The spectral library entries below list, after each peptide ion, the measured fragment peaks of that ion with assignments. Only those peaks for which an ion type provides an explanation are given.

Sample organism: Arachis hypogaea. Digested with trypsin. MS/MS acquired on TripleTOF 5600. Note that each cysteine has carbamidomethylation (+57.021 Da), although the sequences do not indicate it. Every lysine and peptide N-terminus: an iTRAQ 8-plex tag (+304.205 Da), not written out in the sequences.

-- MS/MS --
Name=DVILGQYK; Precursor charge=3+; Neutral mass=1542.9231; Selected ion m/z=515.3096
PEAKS
136.074 23 = immonium Y
305.212 18 = whole tag
420.239 100 = b1
451.318 52 = y1
491.314 11 = a2
519.306 56 = b2
614.379 17 = y2
799.451 7 = y4
930.553 5 = b6
Est. probability: 0.99

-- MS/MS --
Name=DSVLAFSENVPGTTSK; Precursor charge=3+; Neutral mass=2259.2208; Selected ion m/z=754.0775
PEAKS
420.237 72 = b1
447.755 21 = y6++
451.315 57 = y1
507.274 49 = b2
538.342 42 = y2
578.339 36 = a3
588.334 24 = b3-H2O
606.333 97 = b3
719.426 71 = b4
790.466 100 = b5
797.477 23 = y5
876.512 18 = y6-H2O
894.518 96 = y6
937.518 22 = b6
1006.562 16 = b7-H2O
1153.614 16 = b8
1267.644 24 = b9
Est. probability: 0.99

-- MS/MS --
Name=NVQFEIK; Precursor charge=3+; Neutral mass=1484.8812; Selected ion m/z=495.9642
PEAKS
305.211 15 = whole tag
419.253 100 = b1
451.324 47 = y1
490.318 11 = a2
518.317 19 = b2
564.397 27 = y2
646.385 31 = b3
693.439 8 = y3
793.446 8 = b4
840.527 9 = y4
Est. probability: 0.99

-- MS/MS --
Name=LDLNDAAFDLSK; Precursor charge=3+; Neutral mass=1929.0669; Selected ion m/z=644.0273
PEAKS
418.297 36 = b1
451.315 100 = y1
533.324 49 = b2
538.353 19 = y2
651.434 11 = y3
875.485 27 = b5
946.526 10 = b6
Est. probability: 0.99